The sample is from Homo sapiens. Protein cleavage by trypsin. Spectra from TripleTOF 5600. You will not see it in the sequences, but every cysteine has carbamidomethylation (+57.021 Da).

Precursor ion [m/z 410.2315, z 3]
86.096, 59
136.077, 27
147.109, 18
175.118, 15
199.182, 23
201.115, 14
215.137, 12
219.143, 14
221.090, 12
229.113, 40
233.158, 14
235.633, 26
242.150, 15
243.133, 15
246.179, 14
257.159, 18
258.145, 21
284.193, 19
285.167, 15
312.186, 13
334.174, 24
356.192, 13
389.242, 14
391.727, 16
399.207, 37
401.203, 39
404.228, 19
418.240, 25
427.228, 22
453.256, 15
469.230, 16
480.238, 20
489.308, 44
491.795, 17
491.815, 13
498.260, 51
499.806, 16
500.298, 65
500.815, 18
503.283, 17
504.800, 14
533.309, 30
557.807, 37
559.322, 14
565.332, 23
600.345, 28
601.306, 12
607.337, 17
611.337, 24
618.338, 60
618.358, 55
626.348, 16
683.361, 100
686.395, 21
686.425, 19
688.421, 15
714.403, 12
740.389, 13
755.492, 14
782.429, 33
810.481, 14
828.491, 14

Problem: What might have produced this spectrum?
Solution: IEGTPLETIQK (confidence 95%)

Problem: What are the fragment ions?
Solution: y5 at 618.338 | L/I immonium at 86.096 | b5 at 498.260 | y4 at 489.308 | b4 at 401.203 | y5-H2O at 600.345 | b6 at 611.337 | y2-NH3 at 258.145 | b5-H2O at 480.238 | parent-H2O³⁺ at 404.228 | b2 at 243.133 | y7 at 828.491 | y7-H2O at 810.481 | b7 at 740.389 | a2 at 215.137 | y6-NH3 at 714.403

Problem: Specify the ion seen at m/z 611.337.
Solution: m/z 611.337 represents b6, namely the first 6 residues (IEGTPL), charge 1+.

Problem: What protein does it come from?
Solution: NADH dehydrogenase [ubiquinone] 1 beta subcomplex subunit 3 (NDUFB3, O43676), residues 24 to 34.

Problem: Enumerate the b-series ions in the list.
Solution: b2, b4, b5, b6 and b7.

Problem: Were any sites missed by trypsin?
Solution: No missed cleavages.